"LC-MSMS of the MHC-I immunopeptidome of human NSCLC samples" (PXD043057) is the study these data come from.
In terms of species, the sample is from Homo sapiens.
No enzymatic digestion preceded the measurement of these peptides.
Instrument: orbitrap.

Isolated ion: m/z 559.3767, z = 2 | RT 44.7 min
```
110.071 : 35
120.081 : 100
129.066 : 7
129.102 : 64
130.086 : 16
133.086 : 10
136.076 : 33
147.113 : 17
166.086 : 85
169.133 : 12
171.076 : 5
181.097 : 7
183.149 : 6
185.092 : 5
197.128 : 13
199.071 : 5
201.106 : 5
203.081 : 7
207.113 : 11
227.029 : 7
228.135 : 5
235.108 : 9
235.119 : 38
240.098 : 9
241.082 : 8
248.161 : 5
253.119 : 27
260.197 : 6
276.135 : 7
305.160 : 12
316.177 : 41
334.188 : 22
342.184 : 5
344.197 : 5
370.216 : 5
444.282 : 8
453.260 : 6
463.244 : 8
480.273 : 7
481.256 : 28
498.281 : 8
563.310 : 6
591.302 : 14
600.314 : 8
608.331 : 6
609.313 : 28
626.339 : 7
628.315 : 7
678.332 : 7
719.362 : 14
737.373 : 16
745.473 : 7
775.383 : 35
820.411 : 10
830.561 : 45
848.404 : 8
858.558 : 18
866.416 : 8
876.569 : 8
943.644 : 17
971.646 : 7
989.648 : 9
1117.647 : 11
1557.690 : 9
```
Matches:
  KIIRSFLLK (very strong, 98%)
PTMs: none
Molecular formula: C54H96N14O11
Monoisotopic mass: 1116.7383 Da
Mass error: +0.5 ppm
Explained intensity: 31%
Source protein: Patatin-like phospholipase domain-containing protein 2 (PNPLA2, Q96AD5)
Protein's organism: Homo sapiens
Explained peaks:
mz,ion
120.081,Imm-F
129.102,y1-H2O
130.086,y1-NH3
147.113,y1
260.197,y2
745.473,b6
830.561,a7
858.558,b7
876.569,y7
943.644,a8
971.646,b8
989.648,y8
Probably co-isolated: HPVFQQESF [z=2] - y1 166.086, b2 235.119, y2 253.119, b3 334.188, b4 481.256, b5 609.313, b6 737.373, b7 866.416